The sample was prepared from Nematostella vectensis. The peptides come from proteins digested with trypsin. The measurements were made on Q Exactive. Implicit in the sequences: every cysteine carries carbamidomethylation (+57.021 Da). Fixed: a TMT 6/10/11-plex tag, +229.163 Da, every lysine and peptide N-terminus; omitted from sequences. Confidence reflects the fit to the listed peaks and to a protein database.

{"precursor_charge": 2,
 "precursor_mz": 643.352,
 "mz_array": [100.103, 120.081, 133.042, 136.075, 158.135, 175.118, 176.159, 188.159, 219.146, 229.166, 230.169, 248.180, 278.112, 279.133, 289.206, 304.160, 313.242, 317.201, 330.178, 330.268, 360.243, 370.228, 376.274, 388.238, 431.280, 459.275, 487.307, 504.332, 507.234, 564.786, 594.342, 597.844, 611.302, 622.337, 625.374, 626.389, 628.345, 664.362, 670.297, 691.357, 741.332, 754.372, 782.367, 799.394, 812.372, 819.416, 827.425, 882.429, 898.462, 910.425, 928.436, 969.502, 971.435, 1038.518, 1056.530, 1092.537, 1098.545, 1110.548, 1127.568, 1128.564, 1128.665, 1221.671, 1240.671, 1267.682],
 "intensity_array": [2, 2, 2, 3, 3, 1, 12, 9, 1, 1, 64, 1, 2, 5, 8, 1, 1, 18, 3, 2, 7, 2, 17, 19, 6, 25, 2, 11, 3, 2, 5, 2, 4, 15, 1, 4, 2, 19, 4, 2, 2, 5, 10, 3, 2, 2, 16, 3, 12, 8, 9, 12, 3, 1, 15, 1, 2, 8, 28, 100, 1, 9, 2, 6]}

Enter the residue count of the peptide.
It contains 7 residues.

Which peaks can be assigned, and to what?
376.274 y1
504.332 y2
664.362 y3
827.425 y4
898.462 y5
969.502 y6
317.201 b1
388.238 b2
459.275 b3
622.337 b4
782.367 b5
910.425 b6
487.307 y2-NH3
370.228 b2-H2O
289.206 a1
360.243 a2
431.280 a3
594.342 a4
754.372 a5
882.429 a6
133.042 imm. C(cam)
136.075 imm. Y
230.169 whole tag

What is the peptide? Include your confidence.
SAAYCQK
Match confidence: 99%

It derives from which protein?
Glutathione peroxidase (NEMVEDRAFT_v1g238222, A7RH41), residues 194 to 200.

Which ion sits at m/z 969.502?
The ion at m/z 969.502 is y6, corresponding to the last 6 residues (AAYCQK), charge 1+.

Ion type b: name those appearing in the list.
b1, b2, b3, b4, b5 and b6.

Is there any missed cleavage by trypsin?
There are none.